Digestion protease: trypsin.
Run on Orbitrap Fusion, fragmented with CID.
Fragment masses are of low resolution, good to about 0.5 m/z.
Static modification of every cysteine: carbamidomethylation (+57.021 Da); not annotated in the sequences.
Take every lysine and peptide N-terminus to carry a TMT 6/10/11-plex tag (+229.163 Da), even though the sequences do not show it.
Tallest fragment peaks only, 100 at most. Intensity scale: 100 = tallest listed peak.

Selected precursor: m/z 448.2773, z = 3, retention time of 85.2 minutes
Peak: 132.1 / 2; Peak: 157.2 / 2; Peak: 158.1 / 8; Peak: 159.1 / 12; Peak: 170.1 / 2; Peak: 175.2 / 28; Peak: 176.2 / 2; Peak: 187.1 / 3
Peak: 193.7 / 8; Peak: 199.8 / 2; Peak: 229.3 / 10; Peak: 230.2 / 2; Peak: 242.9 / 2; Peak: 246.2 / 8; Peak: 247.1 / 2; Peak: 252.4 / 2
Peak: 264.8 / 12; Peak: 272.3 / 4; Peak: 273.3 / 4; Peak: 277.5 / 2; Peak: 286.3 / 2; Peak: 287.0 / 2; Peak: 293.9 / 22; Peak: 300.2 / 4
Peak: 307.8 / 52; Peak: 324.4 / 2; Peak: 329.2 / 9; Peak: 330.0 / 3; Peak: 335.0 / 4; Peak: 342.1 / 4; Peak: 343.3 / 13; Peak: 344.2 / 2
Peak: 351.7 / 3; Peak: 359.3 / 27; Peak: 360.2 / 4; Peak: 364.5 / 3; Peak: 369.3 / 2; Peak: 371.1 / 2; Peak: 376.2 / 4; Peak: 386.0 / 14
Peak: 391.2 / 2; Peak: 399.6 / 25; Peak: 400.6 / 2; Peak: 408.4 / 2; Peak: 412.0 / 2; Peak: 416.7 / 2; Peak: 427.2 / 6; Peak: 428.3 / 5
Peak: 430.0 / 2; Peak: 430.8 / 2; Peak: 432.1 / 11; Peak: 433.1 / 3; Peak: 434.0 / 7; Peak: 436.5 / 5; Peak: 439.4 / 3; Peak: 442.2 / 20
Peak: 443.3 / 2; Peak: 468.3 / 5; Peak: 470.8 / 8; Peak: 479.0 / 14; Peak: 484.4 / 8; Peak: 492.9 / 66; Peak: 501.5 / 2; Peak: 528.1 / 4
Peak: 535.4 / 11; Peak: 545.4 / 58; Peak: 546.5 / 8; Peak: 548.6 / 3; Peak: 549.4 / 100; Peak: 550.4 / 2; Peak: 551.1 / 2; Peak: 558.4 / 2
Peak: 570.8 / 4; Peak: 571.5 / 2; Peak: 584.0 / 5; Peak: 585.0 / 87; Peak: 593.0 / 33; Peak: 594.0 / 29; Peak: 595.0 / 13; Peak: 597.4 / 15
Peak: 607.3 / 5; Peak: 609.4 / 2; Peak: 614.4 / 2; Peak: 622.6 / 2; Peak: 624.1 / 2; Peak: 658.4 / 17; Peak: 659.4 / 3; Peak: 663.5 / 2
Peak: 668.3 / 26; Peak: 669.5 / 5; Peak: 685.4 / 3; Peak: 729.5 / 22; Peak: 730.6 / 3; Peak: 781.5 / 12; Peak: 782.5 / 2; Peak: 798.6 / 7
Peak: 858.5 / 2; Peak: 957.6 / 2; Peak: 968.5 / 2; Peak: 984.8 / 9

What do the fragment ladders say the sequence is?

Charge 3+ and m/z 448.2773 put the neutral mass of the precursor at 1341.810 Da.

y fragments, read from the C-terminus, starting with one water and one proton (19.018):
y1 175.2: +156.2 = R
y2 246.2: +71.0 = A
y3 359.3: +113.1 = L/I
y4 545.4: +186.1 = W
y5 658.4: +113.0 = L/I
y6 729.5: +71.1 = A
y7 858.5: +129.0 = E
y8 957.6: +99.1 = V
From the final y ion to the full peptide (MH+): 385.2 = R with the terminal +229.16

Reading the b ions from the N-terminus, with a proton (1.007) as the start:
b? 685.4: +684.4 = residues not identified by this step
b? 798.6: +113.2 = L/I

The matching sequence is RVEALWLAR, which has a calculated mass of 1341.808 Da. The ladders do not distinguish L from I.

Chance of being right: 0.99
Peak annotations: {"157.2": "y1-H2O", "158.1": "y1-NH3", "159.1": "immonium W", "175.2": "y1", "193.7": "b1²⁺", "246.2": "y2", "273.3": "y4²⁺", "307.8": "b3²⁺", "343.3": "b4²⁺", "359.3": "y3", "360.2": "y3 iso1", "399.6": "b5²⁺", "492.9": "b6²⁺", "545.4": "y4", "546.5": "y4 iso1", "549.4": "b7²⁺", "585.0": "b8²⁺", "597.4": "b3-NH3", "658.4": "y5", "659.4": "y5 iso1", "685.4": "b4", "729.5": "y6", "730.6": "y6 iso1", "798.6": "b5", "858.5": "y7", "957.6": "y8"}